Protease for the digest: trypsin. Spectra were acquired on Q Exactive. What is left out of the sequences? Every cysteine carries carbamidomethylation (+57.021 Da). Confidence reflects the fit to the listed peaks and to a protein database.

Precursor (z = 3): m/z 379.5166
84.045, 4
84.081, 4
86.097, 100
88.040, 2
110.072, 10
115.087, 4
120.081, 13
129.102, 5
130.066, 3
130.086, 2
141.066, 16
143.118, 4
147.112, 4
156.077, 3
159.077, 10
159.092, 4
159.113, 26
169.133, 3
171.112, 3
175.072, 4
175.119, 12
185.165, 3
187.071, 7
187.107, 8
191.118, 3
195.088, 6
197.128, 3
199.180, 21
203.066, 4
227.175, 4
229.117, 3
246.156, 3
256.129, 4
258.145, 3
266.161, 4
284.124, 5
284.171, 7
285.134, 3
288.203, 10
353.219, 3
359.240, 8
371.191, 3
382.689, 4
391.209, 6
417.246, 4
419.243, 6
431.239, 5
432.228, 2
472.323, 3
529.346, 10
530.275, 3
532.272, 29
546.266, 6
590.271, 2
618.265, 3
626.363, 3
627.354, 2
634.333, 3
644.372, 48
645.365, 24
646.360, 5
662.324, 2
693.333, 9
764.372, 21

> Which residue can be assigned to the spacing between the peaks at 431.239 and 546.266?
The distance between the peaks is 115.027, which fits the residue mass of aspartate (D), 115.027.

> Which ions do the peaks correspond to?
y6 764.372
Imm-F 120.081
Imm-H 110.072
a2 159.077
y5 693.333
b2 187.071
y2 284.171
y4 546.266
y1-H2O 129.102
y3 431.239
y1 147.112
y2-H2O 266.161
y6^2 382.689
Imm-K-NH3 84.081
y7^2 432.228
Imm-D 88.040
y1-NH3 130.086

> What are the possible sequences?
ADSVAFDFHK, probability 0.99

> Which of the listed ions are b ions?
b2.

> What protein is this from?
Cytochrome d ubiquinol oxidase subunit I (LMG27198_07920, A0A9W6GS20, Methylocystis echinoides), residues 293 to 302; number of other genes with the same peptide: 2.

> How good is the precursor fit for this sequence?
theoretical_mz=379.5172; error=-1.6 ppm.

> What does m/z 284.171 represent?
The signal at m/z 284.171 corresponds to y2, namely the last 2 residues (HK), charge 1+.